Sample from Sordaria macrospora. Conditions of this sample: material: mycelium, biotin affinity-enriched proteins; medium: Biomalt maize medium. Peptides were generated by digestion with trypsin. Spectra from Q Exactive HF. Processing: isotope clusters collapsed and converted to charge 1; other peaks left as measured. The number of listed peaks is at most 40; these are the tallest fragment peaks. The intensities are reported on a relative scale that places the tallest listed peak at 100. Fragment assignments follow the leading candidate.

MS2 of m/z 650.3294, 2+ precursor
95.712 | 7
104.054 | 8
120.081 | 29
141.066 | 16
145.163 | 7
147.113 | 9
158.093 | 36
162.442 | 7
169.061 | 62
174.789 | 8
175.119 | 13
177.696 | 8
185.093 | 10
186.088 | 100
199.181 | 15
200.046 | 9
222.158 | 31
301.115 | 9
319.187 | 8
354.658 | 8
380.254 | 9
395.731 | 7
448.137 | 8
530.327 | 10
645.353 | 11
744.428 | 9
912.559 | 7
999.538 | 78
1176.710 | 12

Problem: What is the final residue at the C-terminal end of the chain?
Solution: R (arginine).

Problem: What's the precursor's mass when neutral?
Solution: Subtract 1.00728 from the m/z and multiply the result by 2: 1298.644 Da.

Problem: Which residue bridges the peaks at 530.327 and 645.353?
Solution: For a gap of 115.026, the match is aspartate (D), with residue mass 115.027.

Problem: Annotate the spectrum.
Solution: a2 = 158.093, b2-17 = 169.061, y1 = 175.119, internal-PS = 185.093, b2 = 186.088, b3 = 301.115, y4 = 530.327, y5 = 645.353, y6 = 744.428, y9 = 999.538

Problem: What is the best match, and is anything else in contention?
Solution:
1) NADPSAVDLLER, probability 99%